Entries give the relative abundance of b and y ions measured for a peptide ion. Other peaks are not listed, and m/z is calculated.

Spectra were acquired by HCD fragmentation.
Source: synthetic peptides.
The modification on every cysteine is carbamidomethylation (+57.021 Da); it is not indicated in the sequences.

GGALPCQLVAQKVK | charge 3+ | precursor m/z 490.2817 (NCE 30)
115.050 Th / 40 b2
147.113 Th / 50 y1
186.087 Th / 230 b3
246.181 Th / 50 y2
287.190 Th / 10 y5^2
299.171 Th / 50 b4
374.276 Th / 30 y3
502.335 Th / 30 y4
537.310 Th / 100 y9^2
573.372 Th / 140 y5
585.837 Th / 999 y10^2
642.379 Th / 110 y11^2
672.440 Th / 110 y6
677.897 Th / 10 y12^2
785.524 Th / 90 y7
797.397 Th / 30 b8
913.583 Th / 120 y8
1073.614 Th / 60 y9
1170.666 Th / 10 y10

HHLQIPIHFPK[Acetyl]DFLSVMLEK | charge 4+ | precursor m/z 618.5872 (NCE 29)
147.113 Th / 50 y1
258.638 Th / 150 b4^2
275.125 Th / 150 b2
276.155 Th / 50 y2
315.180 Th / 110 b5^2
388.209 Th / 30 b3
389.239 Th / 90 y3
488.777 Th / 40 b8^2
502.605 Th / 170 b12^3
516.268 Th / 260 b4
520.280 Th / 230 y4
562.312 Th / 100 b9^2
618.333 Th / 300 b15^3
619.348 Th / 509 y5
629.352 Th / 200 b5
695.891 Th / 140 b11^2
706.380 Th / 959 y6
753.404 Th / 999 b12^2
819.464 Th / 250 y7
826.938 Th / 639 b13^2
839.489 Th / 40 b7
883.480 Th / 40 b14^2
966.533 Th / 30 y8
1123.616 Th / 80 b9

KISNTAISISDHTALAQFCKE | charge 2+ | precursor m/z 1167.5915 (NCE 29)
276.155 Th / 370 y2
436.186 Th / 559 y3
583.254 Th / 679 y4
615.346 Th / 310 b6
711.313 Th / 250 y5
728.430 Th / 719 b7
782.350 Th / 649 y6
812.439 Th / 140 b16^2
815.462 Th / 200 b8
876.468 Th / 260 b17^2
895.434 Th / 260 y7
928.546 Th / 390 b9
950.002 Th / 250 b18^2
966.471 Th / 260 y8
1030.017 Th / 280 b19^2
1047.002 Th / 739 y19^2
1067.519 Th / 250 y9
1094.065 Th / 999 b20^2
1103.544 Th / 390 y20^2
1130.605 Th / 490 b11
1204.578 Th / 470 y10
1406.637 Th / 370 y12
1606.753 Th / 210 y14

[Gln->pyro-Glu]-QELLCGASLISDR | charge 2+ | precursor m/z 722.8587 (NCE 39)
175.119 Th / 999 y1
241.082 Th / 110 b2
290.146 Th / 100 y2
354.166 Th / 769 b3
377.178 Th / 629 y3
467.250 Th / 260 b4
490.262 Th / 390 y4
546.279 Th / 20 y10^2
603.346 Th / 200 y5
627.281 Th / 30 b5
684.302 Th / 20 b6
690.378 Th / 470 y6
761.415 Th / 200 y7
818.437 Th / 919 y8
978.467 Th / 529 y9
1091.551 Th / 50 y10

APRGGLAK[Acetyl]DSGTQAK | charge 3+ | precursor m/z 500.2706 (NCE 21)
147.113 Th / 30 y1
218.150 Th / 50 y2
276.666 Th / 10 b6^2
296.158 Th / 30 y6^2
312.185 Th / 80 b7^2
325.198 Th / 10 b3
346.208 Th / 20 y3
353.672 Th / 60 y7^2
397.238 Th / 899 b8^2
438.725 Th / 330 y8^2
447.256 Th / 50 y4
454.751 Th / 609 b9^2
474.243 Th / 200 y9^2
498.267 Th / 200 b10^2
504.278 Th / 280 y5
526.778 Th / 30 b11^2
552.325 Th / 230 b6
577.302 Th / 20 b12^2
591.310 Th / 450 y6
623.362 Th / 320 b7
665.857 Th / 10 y13^2
676.849 Th / 50 b14^2
706.337 Th / 999 y7
714.384 Th / 20 y14^2
793.468 Th / 70 b8
876.442 Th / 100 y8
908.495 Th / 30 b9
947.479 Th / 10 y9

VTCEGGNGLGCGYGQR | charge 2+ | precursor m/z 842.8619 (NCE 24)
175.119 Th / 108 y1
360.199 Th / 405 y3
490.197 Th / 95 b4
523.262 Th / 81 y4
580.284 Th / 351 y5
718.282 Th / 122 b7
740.314 Th / 149 y6
742.804 Th / 756 y14^2
793.328 Th / 391 y15^2
797.336 Th / 999 y7
888.388 Th / 95 b9
910.420 Th / 135 y8
967.441 Th / 540 y9
1081.484 Th / 149 y10
1138.506 Th / 122 y11
1195.527 Th / 500 y12
1325.525 Th / 95 b13

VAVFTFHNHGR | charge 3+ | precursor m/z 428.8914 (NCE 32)
171.113 Th / 627 b2
232.140 Th / 21 y2
270.181 Th / 42 b3
310.654 Th / 128 y5^2
369.199 Th / 96 y3
384.188 Th / 138 y6^2
434.712 Th / 670 y7^2
483.242 Th / 53 y4
508.246 Th / 999 y8^2
557.781 Th / 531 y9^2
593.299 Th / 489 y10^2
620.301 Th / 74 y5
767.370 Th / 64 y6
868.417 Th / 542 y7
1015.486 Th / 266 y8

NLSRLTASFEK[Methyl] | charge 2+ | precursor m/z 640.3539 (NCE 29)
161.128 Th / 999 y1
228.134 Th / 210 b2
290.171 Th / 320 y2
437.239 Th / 180 y3
471.267 Th / 80 b4
524.271 Th / 140 y4
526.790 Th / 140 y9^2
595.309 Th / 140 y5
685.399 Th / 30 b6
696.356 Th / 160 y6
756.436 Th / 110 b7
809.440 Th / 250 y7
843.468 Th / 260 b8
990.537 Th / 400 b9
1052.573 Th / 110 y9
1119.579 Th / 979 b10

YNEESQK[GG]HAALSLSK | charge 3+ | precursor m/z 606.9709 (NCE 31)
147.113 Th / 180 y1
234.145 Th / 260 y2
278.114 Th / 430 b2
347.229 Th / 70 y3
407.156 Th / 100 b3
413.743 Th / 50 y8^2
434.261 Th / 190 y4
534.812 Th / 100 y9^2
547.345 Th / 110 y5
598.841 Th / 80 y10^2
618.382 Th / 130 y6
642.357 Th / 549 y11^2
689.419 Th / 230 y7
706.878 Th / 569 y12^2
771.400 Th / 999 y13^2
826.478 Th / 220 y8
828.421 Th / 829 y14^2

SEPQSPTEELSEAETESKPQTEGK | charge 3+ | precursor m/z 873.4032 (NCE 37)
147.113 Th / 60 y1
204.134 Th / 200 y2
217.082 Th / 190 b2
330.172 Th / 30 y6^2
333.177 Th / 70 y3
434.225 Th / 170 y4
437.735 Th / 20 y8^2
442.193 Th / 30 b4
529.225 Th / 30 b5
552.780 Th / 40 y10^2
562.283 Th / 40 y5
652.820 Th / 20 y12^2
659.336 Th / 999 y6
727.326 Th / 10 b7
760.857 Th / 20 y14^2
787.431 Th / 140 y7
817.399 Th / 40 y15^2
874.463 Th / 320 y8
881.921 Th / 20 y16^2
946.442 Th / 10 y17^2
996.966 Th / 20 y18^2
1003.505 Th / 100 y9
1045.492 Th / 70 y19^2
1089.008 Th / 60 y20^2
1098.495 Th / 20 b10
1104.553 Th / 190 y10
1201.564 Th / 20 y22^2
1233.596 Th / 120 y11
1304.633 Th / 150 y12
1433.675 Th / 60 y13
1520.708 Th / 110 y14
1633.792 Th / 40 y15